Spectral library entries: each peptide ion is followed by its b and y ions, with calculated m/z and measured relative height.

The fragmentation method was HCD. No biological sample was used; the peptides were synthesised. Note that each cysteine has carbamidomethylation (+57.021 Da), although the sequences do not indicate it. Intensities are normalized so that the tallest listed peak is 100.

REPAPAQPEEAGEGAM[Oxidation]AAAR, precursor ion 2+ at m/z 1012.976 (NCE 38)
mz 175.119 intens 90 <y1>
mz 246.156 intens 7 <y2>
mz 286.151 intens 76 <b2>
mz 317.193 intens 15 <y3>
mz 388.230 intens 37 <y4>
mz 454.241 intens 55 <b4>
mz 553.267 intens 6 <b10++>
mz 588.786 intens 5 <b11++>
mz 622.331 intens 19 <b6>
mz 663.324 intens 19 <y7>
mz 681.818 intens 5 <b13++>
mz 710.329 intens 18 <b14++>
mz 745.847 intens 24 <b15++>
mz 750.389 intens 100 <b7>
mz 819.365 intens 5 <b16++>
mz 920.425 intens 6 <y10>
mz 976.485 intens 38 <b9>
mz 1105.527 intens 40 <b10>
mz 1176.564 intens 16 <b11>
mz 1233.586 intens 8 <b12>
mz 1275.563 intens 5 <y13>
mz 1362.628 intens 29 <b13>
mz 1419.650 intens 7 <b14>
mz 1490.687 intens 17 <b15>

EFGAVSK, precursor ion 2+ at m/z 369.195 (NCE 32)
mz 147.113 intens 29 <y1>
mz 202.629 intens 1 <y4++>
mz 234.145 intens 100 <y2>
mz 333.213 intens 35 <y3>
mz 404.250 intens 10 <y4>
mz 461.272 intens 66 <y5>
mz 608.340 intens 3 <y6>

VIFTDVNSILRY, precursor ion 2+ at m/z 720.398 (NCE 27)
mz 213.160 intens 56 <b2>
mz 338.182 intens 11 <y2>
mz 360.228 intens 10 <b3>
mz 451.266 intens 11 <y3>
mz 461.276 intens 4 <b4>
mz 540.788 intens 1 <y9++>
mz 564.350 intens 6 <y4>
mz 576.303 intens 7 <b5>
mz 614.322 intens 16 <y10++>
mz 629.861 intens 2 <b11++>
mz 651.382 intens 13 <y5>
mz 670.864 intens 2 <y11++>
mz 675.371 intens 3 <b6>
mz 765.425 intens 37 <y6>
mz 789.414 intens 1 <b7>
mz 864.494 intens 25 <y7>
mz 876.446 intens 1 <b8>
mz 979.521 intens 38 <y8>
mz 1080.568 intens 54 <y9>
mz 1227.637 intens 100 <y10>
mz 1340.721 intens 3 <y11>

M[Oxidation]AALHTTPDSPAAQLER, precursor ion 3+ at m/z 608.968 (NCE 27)
mz 175.119 intens 6 <y1>
mz 219.080 intens 8 <b2>
mz 273.156 intens 1 <y4++>
mz 290.117 intens 4 <b3>
mz 304.162 intens 6 <y2>
mz 321.157 intens 1 <b6++>
mz 371.681 intens 6 <b7++>
mz 392.719 intens 100 <y7++>
mz 417.246 intens 12 <y3>
mz 436.235 intens 17 <y8++>
mz 477.721 intens 10 <b9++>
mz 521.237 intens 13 <b10++>
mz 540.260 intens 5 <b5>
mz 542.275 intens 29 <y10++>
mz 545.304 intens 23 <y4>
mz 569.763 intens 9 <b11++>
mz 605.282 intens 8 <b12++>
mz 616.341 intens 52 <y5>
mz 640.801 intens 2 <b13++>
mz 641.308 intens 6 <b6>
mz 687.378 intens 43 <y6>
mz 711.852 intens 4 <y13++>
mz 742.355 intens 29 <b7>
mz 768.394 intens 3 <y14++>
mz 784.431 intens 64 <y7>
mz 803.913 intens 5 <y15++>
mz 839.431 intens 4 <y16++>
mz 871.463 intens 17 <y8>
mz 954.435 intens 14 <b9>
mz 986.490 intens 8 <y9>
mz 1041.467 intens 28 <b10>
mz 1083.543 intens 19 <y10>
mz 1184.591 intens 2 <y11>

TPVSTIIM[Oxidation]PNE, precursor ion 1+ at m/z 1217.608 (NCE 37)
mz 199.108 intens 43 <b2>
mz 262.103 intens 32 <y2>
mz 298.176 intens 95 <b3>
mz 359.156 intens 100 <y3>
mz 385.208 intens 86 <b4>
mz 486.256 intens 55 <b5>
mz 506.192 intens 16 <y4>
mz 599.340 intens 43 <b6>
mz 712.424 intens 12 <b7>